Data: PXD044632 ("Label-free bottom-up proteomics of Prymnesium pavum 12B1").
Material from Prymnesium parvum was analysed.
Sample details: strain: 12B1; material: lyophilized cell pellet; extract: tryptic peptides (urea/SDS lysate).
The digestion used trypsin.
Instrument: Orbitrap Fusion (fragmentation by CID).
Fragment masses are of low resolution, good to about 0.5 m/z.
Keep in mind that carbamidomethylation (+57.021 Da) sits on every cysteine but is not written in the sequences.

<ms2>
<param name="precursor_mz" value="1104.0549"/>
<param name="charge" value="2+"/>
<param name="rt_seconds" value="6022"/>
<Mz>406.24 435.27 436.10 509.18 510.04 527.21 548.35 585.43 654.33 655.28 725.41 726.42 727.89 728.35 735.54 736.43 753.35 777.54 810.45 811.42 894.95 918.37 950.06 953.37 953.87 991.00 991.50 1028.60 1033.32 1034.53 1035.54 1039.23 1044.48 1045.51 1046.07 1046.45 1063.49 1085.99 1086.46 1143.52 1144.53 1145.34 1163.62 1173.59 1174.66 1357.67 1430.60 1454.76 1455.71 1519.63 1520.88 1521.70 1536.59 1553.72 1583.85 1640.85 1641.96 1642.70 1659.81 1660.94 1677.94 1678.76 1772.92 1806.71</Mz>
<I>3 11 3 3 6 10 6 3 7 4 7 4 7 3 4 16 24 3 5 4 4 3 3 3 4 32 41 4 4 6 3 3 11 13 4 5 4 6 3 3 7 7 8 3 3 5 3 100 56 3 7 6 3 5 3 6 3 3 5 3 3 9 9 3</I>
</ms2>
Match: LLPNEGEPPPEWATQLPYR, probability 99%
PTMs: none
Intensity explained: 60%
Bond coverage: 10 of 18
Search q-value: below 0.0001
From protein: DUF4336 domain-containing protein (AB1Y20_022157, A0AB34JFI4)
Species: Prymnesium parvum
Order taken from the database: P3-E5, W12-A13, T14-Q15, P17-R19
Annotation:
m/z 1454.76: y12+
m/z 1455.71: y12+ 13C
m/z 991.00: y17++
m/z 753.35: b7+
m/z 736.43: b7-NH3+
m/z 435.27: y3+
m/z 1044.48: b10+
m/z 1772.92: b16+
m/z 1163.62: y9+
m/z 727.89: y12++
m/z 725.41: a7+
m/z 548.35: y4+
m/z 1640.85: y14+
m/z 1034.53: y8+
m/z 1659.81: b15+
m/z 1357.67: y11+
m/z 735.54: b7-H2O+
m/z 777.54: y6+
m/z 1035.54: y8+ 13C
m/z 436.10: y3+ 13C
m/z 1173.59: b11+
m/z 1583.85: y13+
m/z 1660.94: b15+ 13C
m/z 1430.60: b13+